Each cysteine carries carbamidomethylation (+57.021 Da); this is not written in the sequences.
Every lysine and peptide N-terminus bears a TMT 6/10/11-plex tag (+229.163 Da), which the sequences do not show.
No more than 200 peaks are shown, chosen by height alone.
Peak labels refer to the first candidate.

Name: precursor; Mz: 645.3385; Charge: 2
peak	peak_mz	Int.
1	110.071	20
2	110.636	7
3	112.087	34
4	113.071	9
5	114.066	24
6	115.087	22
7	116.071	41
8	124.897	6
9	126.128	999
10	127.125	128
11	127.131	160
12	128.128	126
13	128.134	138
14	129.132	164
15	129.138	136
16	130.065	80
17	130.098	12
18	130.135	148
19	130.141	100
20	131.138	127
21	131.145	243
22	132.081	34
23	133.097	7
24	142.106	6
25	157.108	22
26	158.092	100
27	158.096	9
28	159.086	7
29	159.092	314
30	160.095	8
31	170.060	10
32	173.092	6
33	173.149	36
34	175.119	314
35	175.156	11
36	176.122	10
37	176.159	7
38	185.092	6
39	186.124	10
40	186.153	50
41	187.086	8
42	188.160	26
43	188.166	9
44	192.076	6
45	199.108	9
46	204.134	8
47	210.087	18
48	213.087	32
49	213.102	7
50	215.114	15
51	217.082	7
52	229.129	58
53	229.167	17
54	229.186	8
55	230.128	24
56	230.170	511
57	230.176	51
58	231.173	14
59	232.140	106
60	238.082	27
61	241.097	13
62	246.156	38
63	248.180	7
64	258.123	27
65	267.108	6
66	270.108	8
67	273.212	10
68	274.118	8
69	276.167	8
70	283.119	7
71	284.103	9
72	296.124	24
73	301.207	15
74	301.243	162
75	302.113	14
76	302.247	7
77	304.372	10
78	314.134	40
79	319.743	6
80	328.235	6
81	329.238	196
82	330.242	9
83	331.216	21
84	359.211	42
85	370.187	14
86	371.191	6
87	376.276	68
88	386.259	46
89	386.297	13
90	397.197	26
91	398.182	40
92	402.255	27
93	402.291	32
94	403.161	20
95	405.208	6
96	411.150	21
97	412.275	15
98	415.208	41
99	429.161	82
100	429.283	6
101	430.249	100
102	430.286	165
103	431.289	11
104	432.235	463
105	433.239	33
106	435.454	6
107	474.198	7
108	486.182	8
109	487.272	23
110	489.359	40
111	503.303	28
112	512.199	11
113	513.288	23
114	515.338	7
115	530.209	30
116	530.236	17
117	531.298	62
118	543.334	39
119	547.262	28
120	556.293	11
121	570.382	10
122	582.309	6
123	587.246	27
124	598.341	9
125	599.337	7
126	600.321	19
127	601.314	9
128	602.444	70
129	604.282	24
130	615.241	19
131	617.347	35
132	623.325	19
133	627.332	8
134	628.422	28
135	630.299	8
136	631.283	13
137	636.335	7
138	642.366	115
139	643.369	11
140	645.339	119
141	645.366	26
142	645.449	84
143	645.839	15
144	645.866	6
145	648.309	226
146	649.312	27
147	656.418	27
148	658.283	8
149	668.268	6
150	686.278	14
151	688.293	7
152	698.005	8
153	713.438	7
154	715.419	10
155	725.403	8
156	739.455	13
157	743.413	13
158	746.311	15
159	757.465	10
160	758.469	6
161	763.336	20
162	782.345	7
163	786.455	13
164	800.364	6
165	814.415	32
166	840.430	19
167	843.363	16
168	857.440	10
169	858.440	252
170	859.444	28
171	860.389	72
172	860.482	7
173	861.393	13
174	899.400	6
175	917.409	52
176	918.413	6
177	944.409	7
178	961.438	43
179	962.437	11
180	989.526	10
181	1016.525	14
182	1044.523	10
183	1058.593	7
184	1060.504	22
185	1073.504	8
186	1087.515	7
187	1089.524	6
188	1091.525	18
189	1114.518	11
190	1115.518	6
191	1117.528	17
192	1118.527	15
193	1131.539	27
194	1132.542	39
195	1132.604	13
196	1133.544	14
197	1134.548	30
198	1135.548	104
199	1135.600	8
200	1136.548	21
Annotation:
175.119 → y1
246.156 → y2
432.235 → y3
547.262 → y4
648.309 → y5
763.336 → y6
860.389 → y7
961.438 → y8
329.238 → b1
430.286 → b2
642.366 → b4
743.413 → b5
858.440 → b6
1044.523 → b7
157.108 → y1-H2O
158.092 → y1-NH3
229.129 → y2-NH3
415.208 → y3-NH3
530.236 → y4-NH3
630.299 → y5-H2O
631.283 → y5-NH3
746.311 → y6-NH3
843.363 → y7-NH3
944.409 → y8-NH3
412.275 → b2-H2O
725.403 → b5-H2O
840.430 → b6-H2O
301.243 → a1
402.291 → a2
715.419 → a5
1016.525 → a7
636.335 → precursor-H2O 2+
645.339 → precursor 2+
185.092 → internal-PD-CO
199.108 → internal-TP
213.087 → internal-PD
217.082 → internal-DT
230.128 → internal-WA-CO
258.123 → internal-WA
274.118 → internal-DW-CO
296.124 → internal-TPD-H2O
302.113 → internal-DW
314.134 → internal-TPD
403.161 → internal-TDW
429.161 → internal-PDTD
474.198 → internal-TDWA
615.241 → internal-PDTDW
686.278 → internal-PDTDWA
112.087 → imm. R-NH3
159.092 → imm. W
230.170 → intact tag
126.128 → reporter ion
127.125 → reporter ion
127.131 → reporter ion
128.128 → reporter ion
128.134 → reporter ion
129.132 → reporter ion
129.138 → reporter ion
130.135 → reporter ion
130.141 → reporter ion
131.138 → reporter ion
131.145 → reporter ion
160.095 → imm. W isotope
176.122 → y1 isotope
231.173 → intact tag isotope
302.247 → a1 isotope
330.242 → b1 isotope
431.289 → b2 isotope
433.239 → y3 isotope
643.369 → b4 isotope
645.839 → precursor 2+ isotope
649.312 → y5 isotope
859.444 → b6 isotope
861.393 → y7 isotope
962.437 → y8 isotope
Leading candidate: VTPDTDWAR 0.99
PTMs: only the fixed ones; Theoretical neutral mass: 1288.6615 Da; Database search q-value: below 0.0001; Protein: ATP-citrate synthase (ACLY, P53396); Taxon: Homo sapiens

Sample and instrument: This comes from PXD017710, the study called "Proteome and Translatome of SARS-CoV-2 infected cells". The origin of the sample is Homo sapiens. Conditions of this sample: run type: fraction series; material: cells; fraction: 3. For digestion, trypsin was used. The measurements used Q Exactive HF as the mass spectrometer and HCD for fragmentation.